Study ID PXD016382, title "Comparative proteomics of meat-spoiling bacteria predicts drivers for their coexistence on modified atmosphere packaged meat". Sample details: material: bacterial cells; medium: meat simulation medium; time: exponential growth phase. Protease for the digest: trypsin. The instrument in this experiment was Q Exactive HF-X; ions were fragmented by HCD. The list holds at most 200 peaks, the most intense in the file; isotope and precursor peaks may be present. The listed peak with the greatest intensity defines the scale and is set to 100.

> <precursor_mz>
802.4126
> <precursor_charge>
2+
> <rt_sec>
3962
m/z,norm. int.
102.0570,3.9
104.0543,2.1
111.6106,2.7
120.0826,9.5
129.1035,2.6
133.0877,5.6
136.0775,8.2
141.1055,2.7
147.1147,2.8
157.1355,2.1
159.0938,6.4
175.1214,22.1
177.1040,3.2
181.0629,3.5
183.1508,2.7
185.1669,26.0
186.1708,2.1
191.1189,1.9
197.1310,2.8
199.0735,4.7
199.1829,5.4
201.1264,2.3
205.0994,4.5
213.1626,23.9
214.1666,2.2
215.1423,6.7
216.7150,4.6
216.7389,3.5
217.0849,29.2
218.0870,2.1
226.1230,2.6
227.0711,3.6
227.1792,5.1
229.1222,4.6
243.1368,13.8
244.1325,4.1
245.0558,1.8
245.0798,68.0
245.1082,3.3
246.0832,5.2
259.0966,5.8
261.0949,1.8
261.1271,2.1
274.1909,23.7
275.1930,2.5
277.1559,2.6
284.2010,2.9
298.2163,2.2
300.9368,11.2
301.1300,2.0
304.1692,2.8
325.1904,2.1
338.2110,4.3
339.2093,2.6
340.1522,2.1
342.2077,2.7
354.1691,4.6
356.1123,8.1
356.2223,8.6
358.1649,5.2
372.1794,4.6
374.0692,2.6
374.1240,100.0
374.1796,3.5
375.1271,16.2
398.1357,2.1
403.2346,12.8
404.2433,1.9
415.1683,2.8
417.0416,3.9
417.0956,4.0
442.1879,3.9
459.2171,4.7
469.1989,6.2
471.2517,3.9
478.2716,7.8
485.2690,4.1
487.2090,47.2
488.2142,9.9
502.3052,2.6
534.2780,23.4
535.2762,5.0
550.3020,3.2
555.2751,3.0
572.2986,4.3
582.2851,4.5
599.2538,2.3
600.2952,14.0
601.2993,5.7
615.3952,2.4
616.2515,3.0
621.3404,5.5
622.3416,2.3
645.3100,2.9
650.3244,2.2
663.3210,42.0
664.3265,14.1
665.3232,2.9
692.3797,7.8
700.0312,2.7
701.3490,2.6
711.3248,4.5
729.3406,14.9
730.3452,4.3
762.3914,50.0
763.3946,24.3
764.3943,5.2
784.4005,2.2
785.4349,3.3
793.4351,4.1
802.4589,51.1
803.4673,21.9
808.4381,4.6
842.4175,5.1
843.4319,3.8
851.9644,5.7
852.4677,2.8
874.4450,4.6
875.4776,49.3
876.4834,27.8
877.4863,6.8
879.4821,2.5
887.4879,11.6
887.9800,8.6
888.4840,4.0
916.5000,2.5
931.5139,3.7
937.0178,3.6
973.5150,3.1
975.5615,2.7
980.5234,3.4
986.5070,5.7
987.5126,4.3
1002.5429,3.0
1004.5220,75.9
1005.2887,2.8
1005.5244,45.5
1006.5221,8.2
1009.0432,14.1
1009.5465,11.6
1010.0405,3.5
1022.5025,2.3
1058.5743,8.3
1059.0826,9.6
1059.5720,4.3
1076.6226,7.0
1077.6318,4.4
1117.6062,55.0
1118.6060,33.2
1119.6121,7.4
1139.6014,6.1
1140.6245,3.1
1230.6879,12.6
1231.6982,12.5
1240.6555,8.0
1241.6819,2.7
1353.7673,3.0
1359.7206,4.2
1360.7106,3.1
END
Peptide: DEELIELVEMEVR (confidence 0.50); or DEELLELVEMEVR (confidence 0.50)
Measured neutral mass: 1602.811 Da
Identified fragments for the first candidate:
- E immonium, 102.0570
- M immonium, 104.0543
- y1, 175.1214
- internal LV-CO, 185.1669
- internal LV-CO isotope, 186.1708
- internal LI-CO, 199.1829
- internal VE-CO, 201.1264
- internal LV, 213.1626
- internal LV isotope, 214.1666
- internal EL-CO, 215.1423
- a2, 217.0849
- a2 isotope, 218.0870
- b2-H2O, 227.0711
- internal LI, 227.1792
- internal VE, 229.1222
- internal EL, 243.1368
- b2, 245.0798
- b2 isotope, 246.0832
- internal EE, 259.0966
- internal EM, 261.0949
- y2, 274.1909
- y2 isotope, 275.1930
- internal ELI-H2O, 338.2110
- internal ELV, 342.2077
- internal EEL-H2O, 354.1691
- b3-H2O, 356.1123
- internal ELI, 356.2223
- internal EEL, 372.1794
- b3, 374.1240
- b3 isotope, 375.1271
- y3, 403.2346
- a4, 459.2171
- b4-H2O, 469.1989
- internal ELVE, 471.2517
- internal EELI, 485.2690
- b4, 487.2090
- b4 isotope, 488.2142
- y4, 534.2780
- y4 isotope, 535.2762
- y9-H2O++, 550.3020
- a5, 572.2986
- b5-H2O, 582.2851
- b5, 600.2952
- b5 isotope, 601.2993
- y5-H2O, 645.3100
- y5, 663.3210
- y5 isotope, 664.3265
- a6, 701.3490
- b6-H2O, 711.3248
- b6, 729.3406
- b6 isotope, 730.3452
- y6, 762.3914
- y6 isotope, 763.3946
- y6 2nd isotope, 764.3943
- b7, 842.4175
- y7, 875.4776
- y7 isotope, 876.4834
- y7 2nd isotope, 877.4863
- y8-H2O, 986.5070
- y8-H2O isotope, 987.5126
- y8, 1004.5220
- y8 isotope, 1005.5244
- y8 2nd isotope, 1006.5221
- y9, 1117.6062
- y9 isotope, 1118.6060
- y9 2nd isotope, 1119.6121
- y10, 1230.6879
- y10 isotope, 1231.6982